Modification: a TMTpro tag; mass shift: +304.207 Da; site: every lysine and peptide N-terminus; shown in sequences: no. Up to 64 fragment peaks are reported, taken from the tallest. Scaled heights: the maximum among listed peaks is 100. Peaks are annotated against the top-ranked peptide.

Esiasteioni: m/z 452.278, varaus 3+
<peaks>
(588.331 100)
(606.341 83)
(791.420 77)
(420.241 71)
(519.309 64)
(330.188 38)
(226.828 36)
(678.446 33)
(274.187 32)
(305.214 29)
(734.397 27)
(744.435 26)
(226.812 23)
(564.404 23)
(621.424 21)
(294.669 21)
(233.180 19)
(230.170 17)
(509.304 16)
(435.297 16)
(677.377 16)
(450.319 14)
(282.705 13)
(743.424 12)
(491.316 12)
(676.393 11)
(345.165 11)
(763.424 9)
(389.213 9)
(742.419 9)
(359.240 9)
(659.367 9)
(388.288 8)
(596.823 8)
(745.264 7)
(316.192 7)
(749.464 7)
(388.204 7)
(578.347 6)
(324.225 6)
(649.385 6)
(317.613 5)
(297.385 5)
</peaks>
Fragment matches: y2^2+ (282.71); whole tag (305.21); b1 (420.24); a2 (491.32); b2 (519.31); y2 (564.40); a3 (578.35); b3-H2O (588.33); b3 (606.34); y3 (621.42); a4 (649.39); b4-H2O (659.37); b4 (677.38); y4 (678.45); b5 (734.40); a6 (763.42); b6 (791.42)
Interpretation: DVSAGGLK (secure)
Theoretical neutral mass: 1353.8113 Da | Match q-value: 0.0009 | Protein: PilZ domain-containing protein (Bd2717, Q6MJQ3) | Organism: Bdellovibrio bacteriovorus | Residues whose order the peaks leave open: L7-K8

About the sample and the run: The sample was taken from Bdellovibrio bacteriovorus HD100. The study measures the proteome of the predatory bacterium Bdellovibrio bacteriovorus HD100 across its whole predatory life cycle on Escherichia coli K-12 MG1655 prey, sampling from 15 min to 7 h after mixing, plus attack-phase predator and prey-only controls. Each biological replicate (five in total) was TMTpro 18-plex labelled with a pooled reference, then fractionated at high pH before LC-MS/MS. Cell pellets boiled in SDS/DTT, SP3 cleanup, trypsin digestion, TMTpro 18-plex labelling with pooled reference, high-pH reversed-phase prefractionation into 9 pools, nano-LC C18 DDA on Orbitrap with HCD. The sample: strain: HD100 and K-12 MG1655; material: cell pellet; genotype: wild type; medium: Ca/HEPES buffer. The digestion used trypsin. MS used: Orbitrap Fusion Lumos.